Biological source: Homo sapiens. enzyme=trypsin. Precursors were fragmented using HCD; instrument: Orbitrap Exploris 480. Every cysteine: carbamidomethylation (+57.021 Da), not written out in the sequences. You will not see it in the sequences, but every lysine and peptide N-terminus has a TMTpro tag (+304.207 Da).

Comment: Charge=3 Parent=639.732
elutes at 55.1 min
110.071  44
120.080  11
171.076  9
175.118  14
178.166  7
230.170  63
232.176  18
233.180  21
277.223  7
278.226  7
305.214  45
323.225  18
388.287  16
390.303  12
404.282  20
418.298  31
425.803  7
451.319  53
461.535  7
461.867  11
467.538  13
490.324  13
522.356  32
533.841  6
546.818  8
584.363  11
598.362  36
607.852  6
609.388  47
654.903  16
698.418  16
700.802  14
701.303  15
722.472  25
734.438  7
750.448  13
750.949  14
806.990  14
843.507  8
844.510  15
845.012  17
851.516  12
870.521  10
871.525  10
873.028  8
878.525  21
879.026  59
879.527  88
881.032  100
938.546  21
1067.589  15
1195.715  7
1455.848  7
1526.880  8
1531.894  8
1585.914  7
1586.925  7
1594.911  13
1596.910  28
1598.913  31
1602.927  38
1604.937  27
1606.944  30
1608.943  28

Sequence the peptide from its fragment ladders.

At charge 3+, a precursor m/z of 639.732 gives a neutral mass of 1916.174 Da.

The y series is read from the C-terminus and starts from water plus a proton (19.018):
y1 451.319: +432.301 = K(+304.21)
y2 522.356: +71.037 = A
y3 609.388: +87.032 = S
y4 722.472: +113.084 = L/I
y5 851.516: +129.044 = E
y6 938.546: +87.030 = S
y7 1067.589: +129.043 = maybe E
Final y -> MH+: 849.59 = a gap that could be K(+304.21) + L/I, after taking off the terminal +304.21

b series, read from the N-terminus, beginning at a proton (1.007):
b1 418.298: +417.291 = L/I with the terminal +304.21
b? 1195.715: +777.417 = an unresolved gap

Joining the ladders at b 418.298 and y 1067.589: 432.30 = K(+304.21)

The steps fix LK<gap 129.043>SELSAK, where a mass stands for residues that they leave open. Read L as L or I.

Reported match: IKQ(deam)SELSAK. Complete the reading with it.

129.043: Q(deam), 129.043 by calculation
The peptide's calculated mass is 1916.176 Da.

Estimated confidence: very strong, 99%
Annotation:
tag ion	305.21
a1	390.30
b1	418.30
b2^2	425.80
y1	451.32
b3^2	490.32
y2	522.36
b4^2	533.84
b5^2	598.36
y3	609.39
b6^2	654.90
b7^2	698.42
y4	722.47
y8^2	750.45
y8^2+i	750.95
y5	851.52
y6	938.55
y7	1067.59
b5	1195.72